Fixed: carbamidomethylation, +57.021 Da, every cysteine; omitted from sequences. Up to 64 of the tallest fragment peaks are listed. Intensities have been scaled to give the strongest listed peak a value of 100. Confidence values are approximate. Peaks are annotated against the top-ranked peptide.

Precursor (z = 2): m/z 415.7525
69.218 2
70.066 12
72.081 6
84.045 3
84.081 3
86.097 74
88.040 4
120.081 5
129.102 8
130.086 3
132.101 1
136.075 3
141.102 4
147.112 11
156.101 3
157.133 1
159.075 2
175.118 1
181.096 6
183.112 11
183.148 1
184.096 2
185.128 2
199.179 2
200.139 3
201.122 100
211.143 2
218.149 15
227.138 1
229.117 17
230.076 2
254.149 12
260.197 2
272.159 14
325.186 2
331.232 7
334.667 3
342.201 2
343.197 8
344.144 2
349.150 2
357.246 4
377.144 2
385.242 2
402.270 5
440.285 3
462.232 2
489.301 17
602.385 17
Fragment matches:
a2	201.122
immonium L/I	86.097
y5	489.301
b2	229.117
y6	602.385
y2	218.149
LSA internal	272.159
LSA-H2O internal	254.149
y1	147.112
y1-H2O	129.102
SALA internal	343.197
y3	331.232
y4	402.270
a1	88.040
y1-NH3	130.086
immonium K-NH3	84.081
y2-H2O	200.139
AL internal	185.128
y4-NH3	385.242
SA internal	159.075
b3	342.201
AL-CO internal	157.133
Proposed sequence: DLLSALAK - confident
Mods: none
Theoretical neutral mass: 829.4909 Da
Bonds covered: 6 of 7
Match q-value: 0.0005
Taxon: Phaeodactylum tricornutum
Neutral mass: 829.490 Da
Order not fixed by the main ion series: D1-L2

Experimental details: The sample comes from Phaeodactylum tricornutum. Digest: trypsin. Mass spectrometer: Q Exactive Plus.